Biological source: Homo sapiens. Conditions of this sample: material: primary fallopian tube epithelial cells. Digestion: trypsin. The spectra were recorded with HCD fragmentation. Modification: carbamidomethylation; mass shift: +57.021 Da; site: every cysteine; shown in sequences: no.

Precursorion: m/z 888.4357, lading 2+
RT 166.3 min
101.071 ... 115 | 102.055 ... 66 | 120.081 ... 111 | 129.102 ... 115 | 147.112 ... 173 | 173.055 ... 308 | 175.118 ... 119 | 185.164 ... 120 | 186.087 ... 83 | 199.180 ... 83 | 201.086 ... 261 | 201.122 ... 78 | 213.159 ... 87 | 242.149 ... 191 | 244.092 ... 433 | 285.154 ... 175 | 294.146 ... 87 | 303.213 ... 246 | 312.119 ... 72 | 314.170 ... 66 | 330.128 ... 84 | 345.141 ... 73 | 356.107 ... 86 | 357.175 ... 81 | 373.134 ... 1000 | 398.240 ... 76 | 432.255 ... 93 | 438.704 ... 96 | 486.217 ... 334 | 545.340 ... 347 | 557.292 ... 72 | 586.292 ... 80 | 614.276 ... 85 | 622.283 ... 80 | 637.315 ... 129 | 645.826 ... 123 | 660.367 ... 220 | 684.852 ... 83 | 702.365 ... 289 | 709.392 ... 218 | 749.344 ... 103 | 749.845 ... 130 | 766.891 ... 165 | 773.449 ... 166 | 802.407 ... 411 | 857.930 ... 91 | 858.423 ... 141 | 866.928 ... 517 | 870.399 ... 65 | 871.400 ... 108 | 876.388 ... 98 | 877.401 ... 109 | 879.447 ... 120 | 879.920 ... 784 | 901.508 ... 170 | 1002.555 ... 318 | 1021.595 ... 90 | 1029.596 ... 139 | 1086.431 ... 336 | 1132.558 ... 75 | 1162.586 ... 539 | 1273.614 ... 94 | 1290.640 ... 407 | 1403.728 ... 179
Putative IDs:
1. [Carbamyl]-EAELQCTQLDLERK (confident)
Formula: C72H122N22O28S
Explained intensity: 67%
Backbone bonds with an ion: 13 of 13
Species: Homo sapiens
Neutral mass: 1774.857 Da
Stretches of unproven order: none
Assigned peaks: y1 at 147.11 | y2 at 303.21 | y3 at 432.26 | y4 at 545.34 | y5 at 660.37 | y6 at 773.45 | y7 at 901.51 | y8 at 1002.56 | y9 at 1162.59 | y10 at 1290.64 | y10^2 at 645.83 | y11 at 1403.73 | y11^2 at 702.37 | y12^2 at 766.89 | y13^2 at 802.41 | b1 at 173.06 | b2 at 244.09 | b3 at 373.13 | b4 at 486.22 | b5 at 614.28 | y1-H2O at 129.10 | y10-NH3 at 1273.61 | y10-NH3^2 at 637.32 | a3 at 345.14 | precursor-NH3^2 at 879.92 | int(AE) at 201.09 | int(LQ) at 242.15 | int(AEL) at 314.17 | int(QLD) at 357.18 | Q immonium at 101.07 | E immonium at 102.06